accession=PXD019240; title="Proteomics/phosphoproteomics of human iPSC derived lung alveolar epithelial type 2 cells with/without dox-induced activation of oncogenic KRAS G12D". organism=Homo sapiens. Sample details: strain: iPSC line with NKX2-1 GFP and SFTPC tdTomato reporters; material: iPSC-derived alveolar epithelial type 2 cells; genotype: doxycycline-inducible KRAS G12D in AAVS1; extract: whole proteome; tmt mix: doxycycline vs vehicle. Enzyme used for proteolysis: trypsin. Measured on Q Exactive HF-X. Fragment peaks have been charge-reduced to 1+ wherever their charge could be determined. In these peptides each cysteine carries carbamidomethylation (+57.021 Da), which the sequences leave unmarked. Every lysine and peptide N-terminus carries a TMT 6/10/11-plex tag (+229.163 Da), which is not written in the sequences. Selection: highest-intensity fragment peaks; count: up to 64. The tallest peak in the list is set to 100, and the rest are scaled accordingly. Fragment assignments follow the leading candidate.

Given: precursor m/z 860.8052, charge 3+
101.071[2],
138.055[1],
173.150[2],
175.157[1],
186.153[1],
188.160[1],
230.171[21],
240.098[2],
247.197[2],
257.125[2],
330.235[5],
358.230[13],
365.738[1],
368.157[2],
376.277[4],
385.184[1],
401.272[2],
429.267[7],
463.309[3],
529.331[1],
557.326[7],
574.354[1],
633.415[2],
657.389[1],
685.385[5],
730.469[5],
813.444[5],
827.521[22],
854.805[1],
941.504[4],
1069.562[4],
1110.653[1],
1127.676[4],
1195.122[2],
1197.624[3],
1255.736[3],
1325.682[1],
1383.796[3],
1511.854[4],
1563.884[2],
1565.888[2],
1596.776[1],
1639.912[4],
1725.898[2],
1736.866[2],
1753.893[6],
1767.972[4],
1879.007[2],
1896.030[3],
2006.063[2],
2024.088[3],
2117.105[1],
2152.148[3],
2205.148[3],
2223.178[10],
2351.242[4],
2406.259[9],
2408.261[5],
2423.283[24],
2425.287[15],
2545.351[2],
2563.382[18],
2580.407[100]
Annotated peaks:
ion	m/z
y1 +K	376.277
y2 +S	463.309
y4 +GL	633.415
y5 +P	730.469
y5(2+)	365.738
y6 +P	827.521
y9 +GSR	1127.676
y10 +Q	1255.736
y11 +Q	1383.796
y12 +Q	1511.854
y13 +Q	1639.912
y14 +Q	1767.972
y15 +Q	1896.030
y16 +Q	2024.088
y17 +Q	2152.148
y18 +A	2223.178
b1 +Q	358.230
b2 +A	429.267
b3 +Q	557.326
b4 +Q	685.385
b5 +Q	813.444
b6 +Q	941.504
b7 +Q	1069.562
b8 +Q	1197.624
b9 +Q	1325.682
b13	1753.893
b18	2205.148
y9-17	1110.653
y15-17	1879.007
y16-18	2006.063
b13-17	1736.866
a1	330.235
a2	401.272
a3	529.331
a4	657.389
a13	1725.898
prec-18(3+)	854.805
prec	2580.407
int(QQQ)	385.184
Q immonium	101.071
cleaved tag	230.171
Best hit: QAQQQQQQQQGSRPPGLSK, 99%
Elemental formula: C102[13C]8H184N34[15N]2O35; Monoisotopic mass: 2579.3934 Da; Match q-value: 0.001; Order not shown by the fragments: G11-R13, G16-L17